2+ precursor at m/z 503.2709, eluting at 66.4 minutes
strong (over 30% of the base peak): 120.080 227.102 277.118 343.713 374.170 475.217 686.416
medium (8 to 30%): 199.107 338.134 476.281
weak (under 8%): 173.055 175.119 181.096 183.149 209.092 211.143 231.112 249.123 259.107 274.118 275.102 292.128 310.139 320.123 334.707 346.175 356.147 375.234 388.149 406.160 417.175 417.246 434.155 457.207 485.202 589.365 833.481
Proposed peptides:
1. N[Deamidated]GFPITSLR (confidence 98%)
Mods: deamidation on N1
Monoisotopic mass: 1004.5291 Da
Mass error: -1.8 ppm
Cleavages seen: 6 of 8
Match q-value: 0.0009
Neutral mass: 1004.527 Da
Order not shown by the fragments: N1-G2, S7-L8
Interpreted peaks: F immonium (120.080); b_2 (173.055); y_1 (175.119); a_3 (292.128); b_3 (320.123); y_6-H2O++ (334.707); y_6++ (343.713); y_3 (375.234); b_4 (417.175); y_7++ (417.246); y_4 (476.281); y_5 (589.365); y_6 (686.416); y_7 (833.481)

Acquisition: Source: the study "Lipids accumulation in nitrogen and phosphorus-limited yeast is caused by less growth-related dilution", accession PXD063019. Species in the dataset: Yarrowia lipolytica and Rhodotorula toruloides. Experimental condition: strain: IFO0880; material: cells; method: label-free data-dependent acquisition, Orbitrap Fusion Lumos. Digest: trypsin. Peptide fragmentation: HCD.